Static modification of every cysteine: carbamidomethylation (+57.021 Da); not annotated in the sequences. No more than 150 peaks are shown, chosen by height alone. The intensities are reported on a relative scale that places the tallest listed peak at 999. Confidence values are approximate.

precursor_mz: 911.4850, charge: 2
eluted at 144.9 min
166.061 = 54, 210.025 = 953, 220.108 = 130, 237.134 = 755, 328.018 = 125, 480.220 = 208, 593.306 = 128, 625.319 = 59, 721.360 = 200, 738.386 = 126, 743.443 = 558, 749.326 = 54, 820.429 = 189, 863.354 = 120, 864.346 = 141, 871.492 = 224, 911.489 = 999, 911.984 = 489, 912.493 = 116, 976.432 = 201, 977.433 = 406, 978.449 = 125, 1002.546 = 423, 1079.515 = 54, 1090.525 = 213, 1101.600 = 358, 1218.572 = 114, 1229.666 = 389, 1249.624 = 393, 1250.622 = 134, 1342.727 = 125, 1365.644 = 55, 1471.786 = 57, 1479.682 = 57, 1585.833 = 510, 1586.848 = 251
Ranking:
1) VHNELQVMQPSSILAR: likely
2) VHNEIQVMQPSSILAR: long shot
Peak identities under the best match: b2+ at 237.134, b4+ at 480.220, b5+ at 593.306, b6+ at 721.360, y7+ at 743.443, b7+ at 820.429, y8+ at 871.492, prec++ at 911.489, prec++ isotope at 911.984, prec++ 2nd isotope at 912.493, y9+ at 1002.546, b9+ at 1079.515, y10+ at 1101.600, y11+ at 1229.666, y12+ at 1342.727, y13+ at 1471.786, y14+ at 1585.833, y14+ isotope at 1586.848

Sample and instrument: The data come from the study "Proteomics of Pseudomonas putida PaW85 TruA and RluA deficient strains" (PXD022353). The sample was sourced from Pseudomonas putida KT2440. The sample: strain: PaW85 (KT2440 isogenic); material: whole cells; genotype: rluA deletion; medium: M9 glucose + casamino acids; time: mid-log phase. Protease: trypsin. Mass spectrometer used: LTQ Orbitrap XL.